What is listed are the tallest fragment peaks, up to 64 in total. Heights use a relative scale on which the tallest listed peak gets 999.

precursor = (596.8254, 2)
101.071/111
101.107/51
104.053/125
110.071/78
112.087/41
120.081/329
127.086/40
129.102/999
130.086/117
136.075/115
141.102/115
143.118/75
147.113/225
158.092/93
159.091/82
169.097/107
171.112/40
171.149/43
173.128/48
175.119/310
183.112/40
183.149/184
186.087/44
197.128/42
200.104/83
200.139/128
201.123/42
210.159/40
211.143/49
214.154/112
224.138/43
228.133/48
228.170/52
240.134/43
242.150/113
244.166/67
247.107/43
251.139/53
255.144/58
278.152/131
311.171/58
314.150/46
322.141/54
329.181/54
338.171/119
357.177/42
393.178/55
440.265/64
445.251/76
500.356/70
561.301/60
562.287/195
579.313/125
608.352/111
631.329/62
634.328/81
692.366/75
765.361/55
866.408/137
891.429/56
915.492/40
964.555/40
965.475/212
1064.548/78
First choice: KVVTMLQDMK
How sure: 99%
Modified residues: none
Monoisotopic mass: 1191.6356 Da
Precursor error: +0.6 ppm
Cleavages seen: 8 of 9
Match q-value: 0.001
Protein: Uncharacterized protein (PCOR1329_LOCUS78431, A0ABN9XSH0)
Location: 35-44
Residues whose order the peaks leave open: L6-Q7
Assigned peaks: 101.071 imm. Q, 101.107 a(1), 104.053 imm. M, 129.102 y(1)-H2O, 130.086 y(1)-NH3, 147.113 y(1), 210.159 b(2)-H2O, 211.143 b(2)-NH3, 228.170 b(2), 278.152 y(2), 357.177 LQD internal, 393.178 y(3), 634.328 y(5), 765.361 y(6), 866.408 y(7), 915.492 b(8), 965.475 y(8), 1064.548 y(9)

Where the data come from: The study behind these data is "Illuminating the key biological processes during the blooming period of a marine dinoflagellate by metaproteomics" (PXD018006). This sample is of Prorocentrum donghaiense origin. Sample details: material: cells (field phytoplankton); setting: coastal sea, dinoflagellate bloom area; extract: tryptic peptides, high-pH reversed-phase fraction. The digestion used trypsin. Instrument and fragmentation method: Q Exactive HF, HCD.